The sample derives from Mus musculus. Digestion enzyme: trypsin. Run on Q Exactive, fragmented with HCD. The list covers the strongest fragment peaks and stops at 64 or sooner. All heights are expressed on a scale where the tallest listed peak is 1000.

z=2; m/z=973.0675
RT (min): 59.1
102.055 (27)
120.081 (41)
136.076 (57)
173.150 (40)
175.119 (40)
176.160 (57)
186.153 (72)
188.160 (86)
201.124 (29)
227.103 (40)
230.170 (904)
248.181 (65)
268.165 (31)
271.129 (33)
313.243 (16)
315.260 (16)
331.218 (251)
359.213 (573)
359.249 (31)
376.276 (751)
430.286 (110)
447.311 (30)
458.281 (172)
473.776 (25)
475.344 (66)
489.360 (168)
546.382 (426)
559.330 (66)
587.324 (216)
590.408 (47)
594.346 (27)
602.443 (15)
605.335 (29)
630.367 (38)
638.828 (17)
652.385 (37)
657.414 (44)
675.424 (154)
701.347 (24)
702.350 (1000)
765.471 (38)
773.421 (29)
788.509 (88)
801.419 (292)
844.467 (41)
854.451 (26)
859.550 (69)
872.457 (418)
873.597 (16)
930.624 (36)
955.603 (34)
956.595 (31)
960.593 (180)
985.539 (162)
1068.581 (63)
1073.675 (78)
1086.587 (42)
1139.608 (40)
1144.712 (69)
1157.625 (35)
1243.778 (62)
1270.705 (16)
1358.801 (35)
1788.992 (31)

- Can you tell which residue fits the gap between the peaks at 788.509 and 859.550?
  Gap 71.041: alanine (A), residue mass 71.037.

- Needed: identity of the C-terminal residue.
  It is lysine (K).

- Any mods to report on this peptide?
  Yes. The peptide carries the following: a TMT 6/10/11-plex tag on the N-terminus, deamidation on N4 and a TMT 6/10/11-plex tag on K14.

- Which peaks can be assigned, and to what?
  y1 +K(tmt)	376.276
y2 +L	489.360
y3 +G	546.382
y4 +E	675.424
y5 +L	788.509
y6 +A	859.550
y7 +T	960.593
y8 +I	1073.675
y9 +A	1144.712
y10 +V	1243.778
y11 +N(deam)	1358.801
b1 +(tmt)-E	359.213
b2 +V	458.281
b3 +E	587.324
b4 +N(deam)	702.350
b5 +V	801.419
b6 +A	872.457
b7 +I	985.539
b8 +T	1086.587
b9 +A	1157.625
b10 +L	1270.705
y1-17	359.249
y4-18	657.414
b6-18	854.451
b8-18	1068.581
b9-18	1139.608
a1	331.218
a2	430.286
a3	559.330
a5	773.421
a6	844.467
immonium E	102.055
intact tag	230.170

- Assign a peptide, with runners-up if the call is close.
  (tmt)-EVEN(deam)VAITALEGLK(tmt), 0.99

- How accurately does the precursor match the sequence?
  Against the calculated m/z of 973.0665, the error is +1.0 ppm.

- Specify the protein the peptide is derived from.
  Creatine kinase S-type, mitochondrial (Ckmt2, Q6P8J7), residues 187 to 200.